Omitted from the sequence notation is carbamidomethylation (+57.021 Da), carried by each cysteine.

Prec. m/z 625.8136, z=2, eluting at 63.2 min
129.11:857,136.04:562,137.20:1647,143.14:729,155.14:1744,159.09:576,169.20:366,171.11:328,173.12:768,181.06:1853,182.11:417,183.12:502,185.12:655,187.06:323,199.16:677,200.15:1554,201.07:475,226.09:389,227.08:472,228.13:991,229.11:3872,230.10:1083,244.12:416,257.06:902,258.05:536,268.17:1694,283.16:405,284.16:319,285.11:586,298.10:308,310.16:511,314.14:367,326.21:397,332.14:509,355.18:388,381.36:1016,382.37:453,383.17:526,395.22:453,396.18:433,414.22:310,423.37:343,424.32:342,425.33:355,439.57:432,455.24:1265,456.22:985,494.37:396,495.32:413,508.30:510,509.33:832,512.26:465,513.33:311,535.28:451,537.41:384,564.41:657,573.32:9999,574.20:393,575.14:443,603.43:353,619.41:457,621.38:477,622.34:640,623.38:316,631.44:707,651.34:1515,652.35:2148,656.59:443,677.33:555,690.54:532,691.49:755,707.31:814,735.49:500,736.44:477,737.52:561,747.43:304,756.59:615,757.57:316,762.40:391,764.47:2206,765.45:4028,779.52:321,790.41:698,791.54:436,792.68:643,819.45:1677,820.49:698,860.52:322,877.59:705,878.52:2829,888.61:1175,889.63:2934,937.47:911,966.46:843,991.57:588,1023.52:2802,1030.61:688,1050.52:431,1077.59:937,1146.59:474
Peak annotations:
185.12	y1 +R[+10.0083]
332.14	y2 +F
631.44	y5 +GIE
819.45	y7 +GM
966.46	y8 +F
1023.52	y9 +G
228.13	b2 +NL
285.11	b3 +G
677.33	b7
790.41	b8 +I
268.17	b3-NH3
414.22	b4-H2O
200.15	a2
257.06	a3
791.54	b8+i
820.49	y7+i
Candidate sequences:
1) NLGFGMGIEFR[+10.0083], 0.90
Modifications: a heavy SILAC label on R11; Share of listed intensity explained: 17%; Bond coverage: 8 of 10; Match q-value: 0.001; Protein's organism: Homo sapiens; Order not fixed by the main ion series: N1-L2, G5-M6

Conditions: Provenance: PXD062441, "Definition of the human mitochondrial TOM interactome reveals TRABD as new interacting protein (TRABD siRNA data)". Organism: Homo sapiens. Proteolysis was carried out with trypsin. Tandem mass spectra were obtained on Orbitrap Ascend by means of HCD fragmentation. Fragments were measured at unit resolution, so match them within 0.5 m/z.